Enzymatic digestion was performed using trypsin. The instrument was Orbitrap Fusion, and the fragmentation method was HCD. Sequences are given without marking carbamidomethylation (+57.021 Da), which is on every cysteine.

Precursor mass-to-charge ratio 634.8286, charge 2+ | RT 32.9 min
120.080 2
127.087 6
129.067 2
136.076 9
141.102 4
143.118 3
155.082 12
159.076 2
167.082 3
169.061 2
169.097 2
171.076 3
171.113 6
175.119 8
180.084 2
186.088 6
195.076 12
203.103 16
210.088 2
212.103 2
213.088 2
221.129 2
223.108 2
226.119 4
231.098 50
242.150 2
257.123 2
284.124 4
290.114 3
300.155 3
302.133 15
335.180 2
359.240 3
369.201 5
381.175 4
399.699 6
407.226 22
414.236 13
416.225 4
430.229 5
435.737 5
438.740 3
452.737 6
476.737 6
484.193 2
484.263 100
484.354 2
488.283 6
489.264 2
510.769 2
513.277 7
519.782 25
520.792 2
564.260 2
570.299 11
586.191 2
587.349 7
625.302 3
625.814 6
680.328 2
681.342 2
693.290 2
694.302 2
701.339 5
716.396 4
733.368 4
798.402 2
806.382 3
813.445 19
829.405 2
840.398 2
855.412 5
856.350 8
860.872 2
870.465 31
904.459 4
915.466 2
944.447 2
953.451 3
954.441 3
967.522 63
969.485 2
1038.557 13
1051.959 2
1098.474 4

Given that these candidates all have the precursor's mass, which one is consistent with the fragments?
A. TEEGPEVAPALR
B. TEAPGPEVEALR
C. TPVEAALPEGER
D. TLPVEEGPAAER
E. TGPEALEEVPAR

B, that is, TEAPGPEVEALR.

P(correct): 99%
Marked peaks: y9 2+ at 484.263, y9 at 967.522, b2 at 231.098, y8 at 870.465, y10 2+ at 519.782, y7 2+ at 407.226, y7 at 813.445, a2 at 203.103, b3 at 302.133, y10 at 1038.557, internal PG at 155.082, y1 at 175.119, y5 at 587.349, y4 at 488.283, internal PG-CO at 127.087, y8 2+ at 435.737, internal AP-CO at 141.102, y6 at 716.396, internal APG at 226.119, b4-H2O at 381.175, b3-H2O at 284.124, y3 at 359.240, internal AP at 169.097, b2-H2O at 213.088
Probably mixed in: VAELYEEEMR [z=2] - b2 at 171.113, b3 at 300.155, y5 at 693.290, y6 at 856.350, y8 at 1098.474